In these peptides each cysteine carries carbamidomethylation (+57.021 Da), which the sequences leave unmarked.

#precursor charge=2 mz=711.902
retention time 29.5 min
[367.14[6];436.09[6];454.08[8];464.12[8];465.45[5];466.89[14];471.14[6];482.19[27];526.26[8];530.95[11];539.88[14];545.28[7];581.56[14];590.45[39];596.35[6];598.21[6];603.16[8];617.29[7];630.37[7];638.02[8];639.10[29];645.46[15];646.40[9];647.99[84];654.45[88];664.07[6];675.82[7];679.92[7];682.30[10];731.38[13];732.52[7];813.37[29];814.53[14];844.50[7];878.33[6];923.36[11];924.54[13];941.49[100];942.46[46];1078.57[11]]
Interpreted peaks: y4 = 545.28 | y5 +W = 731.38 | y6 +L = 844.50 | y7 +P = 941.49 | y7^2 = 471.14 | y8 +H = 1078.57 | y8^2 = 539.88 | y9^2 +T = 590.45 | y10^2 +K = 654.45 | b4 = 482.19 | b7 +PLW = 878.33 | b10^2 +KNR = 639.10 | y7-NH3 = 924.54 | y10-H2O^2 = 645.46 | b4-H2O = 464.12 | a4 = 454.08 | y5+i = 732.52 | y7+i = 942.46
Candidate sequences:
#1 DKTHPLWKNRK (confidence 0.99)
Molecular formula: C64H103N21O16 | Intensity explained: 61% | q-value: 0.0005 | Source protein: Exosome complex exonuclease dis3 (dis3, P37202) | Residues: 487-497 | Neutral mass: 1421.789 Da | Order taken from the database: K8-R10

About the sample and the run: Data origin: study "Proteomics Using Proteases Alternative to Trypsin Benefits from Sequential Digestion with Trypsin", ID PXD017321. This one is from Schizosaccharomyces pombe OY26. The study compares proteases alternative to trypsin (elastase, AspN, GluC, chymotrypsin, proteinase K), alone or in sequential digestion with trypsin, for protein identification and sequence coverage in fission yeast whole cell lysates. The runs deposited here are replicate digests of one lysate with AspN or GluC. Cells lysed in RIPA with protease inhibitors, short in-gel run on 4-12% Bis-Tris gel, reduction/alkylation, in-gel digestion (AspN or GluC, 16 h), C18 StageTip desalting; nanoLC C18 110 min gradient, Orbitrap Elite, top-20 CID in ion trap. Recorded for this sample: strain: oy26; material: whole cell lysate; extract: in-gel digest with AspN. The protease here was Asp-N. Spectra were recorded on LTQ Orbitrap Elite using CID fragmentation. The fragment scans are low resolution (about ±0.5 m/z).